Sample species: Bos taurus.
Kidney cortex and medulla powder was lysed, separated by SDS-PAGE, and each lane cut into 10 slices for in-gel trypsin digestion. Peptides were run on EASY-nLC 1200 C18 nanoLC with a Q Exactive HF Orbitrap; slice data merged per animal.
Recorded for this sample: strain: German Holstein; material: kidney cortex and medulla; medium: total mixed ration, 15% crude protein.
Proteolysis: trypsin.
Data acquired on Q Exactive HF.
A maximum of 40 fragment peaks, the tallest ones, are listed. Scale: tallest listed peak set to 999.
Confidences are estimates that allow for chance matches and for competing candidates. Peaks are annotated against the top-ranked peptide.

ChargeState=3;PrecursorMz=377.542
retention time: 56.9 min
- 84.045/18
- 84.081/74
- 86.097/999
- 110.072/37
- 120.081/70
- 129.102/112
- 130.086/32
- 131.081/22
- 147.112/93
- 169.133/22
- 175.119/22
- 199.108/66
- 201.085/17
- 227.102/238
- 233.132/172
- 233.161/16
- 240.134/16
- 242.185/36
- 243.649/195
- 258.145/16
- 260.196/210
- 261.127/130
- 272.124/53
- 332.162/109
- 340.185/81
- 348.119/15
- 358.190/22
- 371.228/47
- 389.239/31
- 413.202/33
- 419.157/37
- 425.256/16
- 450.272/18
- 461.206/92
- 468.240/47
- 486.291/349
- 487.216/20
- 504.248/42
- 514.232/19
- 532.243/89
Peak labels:
147.11 → y(1)
260.20 → y(2)
389.24 → y(3)
486.29 → y(4)
243.65 → y(4)(2+)
261.13 → b(2)
332.16 → b(3)
461.21 → b(4)
532.24 → b(5)
129.10 → y(1)-H2O
130.09 → y(1)-NH3
242.19 → y(2)-H2O
371.23 → y(3)-H2O
514.23 → b(5)-H2O
233.13 → a(2)
504.25 → a(5)
199.11 → int. PE-CO
201.09 → int. AE
227.10 → int. PE
272.12 → int. AEA
340.19 → int. IPE
84.05 → imm E-H2O
84.08 → imm K-NH3
86.10 → imm L/I
Rank 1: M[Oxidation]IAEAIPELK
Confidence in the match: very strong
PTMs: oxidation on M1; Molecular formula: C50H87N11O16S; Explained intensity: 89%; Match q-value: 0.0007; Source protein: Malate dehydrogenase, mitochondrial (MDH2, Q32LG3); Measured neutral mass: 1129.604 Da